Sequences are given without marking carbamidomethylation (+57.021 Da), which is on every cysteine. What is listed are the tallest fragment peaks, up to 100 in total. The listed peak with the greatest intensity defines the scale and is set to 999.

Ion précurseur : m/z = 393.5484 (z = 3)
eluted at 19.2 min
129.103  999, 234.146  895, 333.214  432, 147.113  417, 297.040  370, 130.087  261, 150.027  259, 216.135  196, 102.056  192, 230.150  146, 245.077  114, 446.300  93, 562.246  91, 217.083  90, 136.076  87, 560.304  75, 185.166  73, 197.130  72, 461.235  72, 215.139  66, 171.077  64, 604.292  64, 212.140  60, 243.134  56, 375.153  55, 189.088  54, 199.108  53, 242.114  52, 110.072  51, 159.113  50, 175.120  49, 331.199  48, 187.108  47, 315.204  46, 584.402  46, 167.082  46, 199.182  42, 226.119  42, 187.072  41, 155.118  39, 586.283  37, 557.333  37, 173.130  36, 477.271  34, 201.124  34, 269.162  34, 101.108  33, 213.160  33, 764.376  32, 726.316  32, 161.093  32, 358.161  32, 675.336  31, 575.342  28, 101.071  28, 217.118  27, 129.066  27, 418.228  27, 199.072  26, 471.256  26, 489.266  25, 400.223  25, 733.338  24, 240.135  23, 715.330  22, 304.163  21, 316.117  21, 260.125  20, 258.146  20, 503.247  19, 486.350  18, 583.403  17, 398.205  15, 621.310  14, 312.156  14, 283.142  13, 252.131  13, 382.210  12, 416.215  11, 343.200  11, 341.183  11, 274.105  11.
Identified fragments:
y(1) +K: 147.113
y(2) +S: 234.146
y(3) +V: 333.214
y(4) +I: 446.300
y(5) +E: 575.342
b(2) +TK: 230.150
b(3) +T: 331.199
b(4) +S: 418.228
b(5) +A: 489.266
b(6) +D: 604.292
b(7) +E: 733.338
y(1)-H2O: 129.103
y(1)-NH3: 130.087
y(2)-H2O: 216.135
y(2)-NH3: 217.118
y(3)-H2O: 315.204
y(4)-NH3(2+): 215.139
y(5)-H2O: 557.333
b(2)-H2O: 212.140
b(4)-H2O: 400.223
b(5)-H2O: 471.256
b(6)-H2O: 586.283
b(7)-H2O: 715.330
VS-CO internal: 159.113
TS-CO internal: 161.093
TS-H2O internal: 171.077
IV-CO internal: 185.166
AD internal: 187.072
VS internal: 187.108
TS internal: 189.088
IV internal: 213.160
DE-CO internal: 217.083
TSA-H2O internal: 242.114
EI internal: 243.134
DE internal: 245.077
TSA internal: 260.125
SAD internal: 274.105
ADE internal: 316.117
DEI internal: 358.161
TSAD internal: 375.153
imm(K): 101.108
imm(E): 102.056
Best match: TKTSADEIVSK [confident]
Molecular formula: C49H87N13O20 | Calculated mass: 1177.6190 Da | Error: +3.7 ppm | Intensity explained: 72% | Backbone bonds with an ion: 9 of 10 | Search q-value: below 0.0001 | From protein: NAD(P)-dependent oxidoreductase (ykwC, A0A0B7GUF0) | Position in protein: 37-47 | Observed mass: 1177.623 Da | Order not shown by the fragments: T1-K2

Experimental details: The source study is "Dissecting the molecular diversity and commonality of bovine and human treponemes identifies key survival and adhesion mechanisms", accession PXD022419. The sample: material: cell pellet. For digestion, trypsin was used. Acquisition was done on Q Exactive.